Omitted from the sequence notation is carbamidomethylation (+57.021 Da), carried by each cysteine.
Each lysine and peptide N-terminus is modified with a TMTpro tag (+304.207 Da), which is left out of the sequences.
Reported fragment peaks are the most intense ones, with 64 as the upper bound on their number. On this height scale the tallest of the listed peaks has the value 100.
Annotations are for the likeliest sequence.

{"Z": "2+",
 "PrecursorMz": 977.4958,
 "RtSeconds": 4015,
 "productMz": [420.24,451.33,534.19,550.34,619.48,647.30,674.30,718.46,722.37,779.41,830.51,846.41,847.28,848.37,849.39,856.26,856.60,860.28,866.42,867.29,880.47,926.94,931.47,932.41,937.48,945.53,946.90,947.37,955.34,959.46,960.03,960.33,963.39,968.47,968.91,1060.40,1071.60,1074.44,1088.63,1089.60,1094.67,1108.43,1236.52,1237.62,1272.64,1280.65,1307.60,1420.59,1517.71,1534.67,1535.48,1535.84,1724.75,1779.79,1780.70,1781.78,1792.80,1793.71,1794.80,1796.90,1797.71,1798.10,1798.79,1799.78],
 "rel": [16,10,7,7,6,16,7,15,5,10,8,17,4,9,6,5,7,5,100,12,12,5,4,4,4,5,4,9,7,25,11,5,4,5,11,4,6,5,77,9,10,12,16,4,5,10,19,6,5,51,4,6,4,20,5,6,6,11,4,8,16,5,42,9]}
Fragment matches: 866.42 is y8; 1088.63 is b7; 1534.67 is y14; 1779.79 is b14; 1307.60 is y12; 846.41 is b5; 647.30 is b3; 420.24 is b1; 1236.52 is y11; 718.46 is b4; 867.29 is y8 isotope; 1108.43 is y10; 848.37 is y8-H2O; 947.37 is a6; 1089.60 is b7 isotope; 534.19 is b2; 1420.59 is y13; 1071.60 is b7-NH3; 1272.64 is b9; 968.47 is precursor-H2O++; 1780.70 is b14 isotope; 1237.62 is y11 isotope; 1535.48 is y14 isotope; 847.28 is b5 isotope
ID: DNLAQEIPSGTSFDR (firm)
Modified residues: only the fixed ones
Precursor mass error: +0.3 ppm
Intensity explained: 58%
Bonds covered: 8 of 14
Protein match: Alpha-1,2-mannosidase (KY5_6162c, A0A291QH95)
Location: 626-640
Protein's organism: Streptomyces formicae
Measured neutral mass: 1952.977 Da

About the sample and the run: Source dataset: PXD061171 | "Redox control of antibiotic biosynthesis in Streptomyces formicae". This one is from Streptomyces formicae. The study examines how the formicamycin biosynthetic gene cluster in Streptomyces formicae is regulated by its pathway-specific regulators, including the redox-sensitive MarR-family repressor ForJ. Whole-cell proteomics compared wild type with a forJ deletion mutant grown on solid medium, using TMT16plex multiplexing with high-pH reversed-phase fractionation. Protein digestion was performed with trypsin. Fragmentation by CID; spectra measured on Orbitrap Eclipse. Fragments were measured at unit resolution, so match them within 0.5 m/z.